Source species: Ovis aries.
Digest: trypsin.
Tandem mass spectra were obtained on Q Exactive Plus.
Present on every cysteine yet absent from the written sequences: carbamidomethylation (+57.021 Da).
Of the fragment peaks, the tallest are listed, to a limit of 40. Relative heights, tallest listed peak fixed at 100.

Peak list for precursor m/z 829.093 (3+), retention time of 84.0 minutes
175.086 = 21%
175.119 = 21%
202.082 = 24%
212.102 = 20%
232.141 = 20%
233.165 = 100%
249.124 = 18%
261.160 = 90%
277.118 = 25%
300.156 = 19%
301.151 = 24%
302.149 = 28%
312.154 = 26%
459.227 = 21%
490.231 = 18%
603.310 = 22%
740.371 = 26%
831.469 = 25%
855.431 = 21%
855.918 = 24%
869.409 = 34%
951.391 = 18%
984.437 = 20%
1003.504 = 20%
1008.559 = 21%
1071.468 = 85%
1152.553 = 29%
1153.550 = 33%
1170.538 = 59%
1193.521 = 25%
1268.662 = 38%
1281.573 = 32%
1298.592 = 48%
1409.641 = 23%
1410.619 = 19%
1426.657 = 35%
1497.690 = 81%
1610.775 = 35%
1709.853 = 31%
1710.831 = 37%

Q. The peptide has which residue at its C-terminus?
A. Arginine, i.e. R.

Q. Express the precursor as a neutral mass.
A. The expression (m/z − 1.00728) × 3 evaluates to 2484.257 Da.

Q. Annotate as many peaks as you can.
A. 175.119 y1, 232.141 y2, 490.231 y4, 603.310 y5, 740.371 y6, 869.409 y7, 984.437 y8, 1071.468 y9, 1170.538 y10, 1298.592 y11, 1426.657 y12, 1497.690 y13, 1610.775 y14, 1709.853 y15, 855.431 y15²⁺, 261.160 b2, 1281.573 y11-NH3, 1409.641 y12-NH3, 233.165 a2, 300.156 int. AEV

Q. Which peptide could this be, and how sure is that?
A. IFLTTAEVIAQQVSDEHLEEGR
Conf.: 99%